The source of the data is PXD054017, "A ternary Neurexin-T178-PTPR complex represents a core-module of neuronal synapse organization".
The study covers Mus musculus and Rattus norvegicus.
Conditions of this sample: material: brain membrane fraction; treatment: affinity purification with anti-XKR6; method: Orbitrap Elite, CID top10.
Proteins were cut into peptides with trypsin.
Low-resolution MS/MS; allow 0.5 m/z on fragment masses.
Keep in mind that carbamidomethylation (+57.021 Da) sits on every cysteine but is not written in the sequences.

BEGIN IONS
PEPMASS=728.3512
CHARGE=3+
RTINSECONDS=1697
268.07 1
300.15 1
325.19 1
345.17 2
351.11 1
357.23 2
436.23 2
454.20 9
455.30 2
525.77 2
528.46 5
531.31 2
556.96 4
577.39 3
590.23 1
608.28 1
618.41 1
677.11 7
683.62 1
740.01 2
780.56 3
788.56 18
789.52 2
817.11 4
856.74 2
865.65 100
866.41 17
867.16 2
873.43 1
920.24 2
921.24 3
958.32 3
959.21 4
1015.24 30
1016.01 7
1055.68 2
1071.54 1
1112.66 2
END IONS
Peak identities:
b5	454.20
b5 isotope	455.30
y10++	528.46
y11++	556.96
y18+++	577.39
y21+++	677.11
y15++	740.01
y7 or y16++	788.56
y17++	817.11
y18++	865.65
y21++	1015.24
b12	1071.54
Peptide call: GPP[Oxidation]GEPGPP[Oxidation]GPVGPP[Oxidation]GEKGEP[Oxidation]GR (prob. 0.65)
Measured neutral mass: 2182.032 Da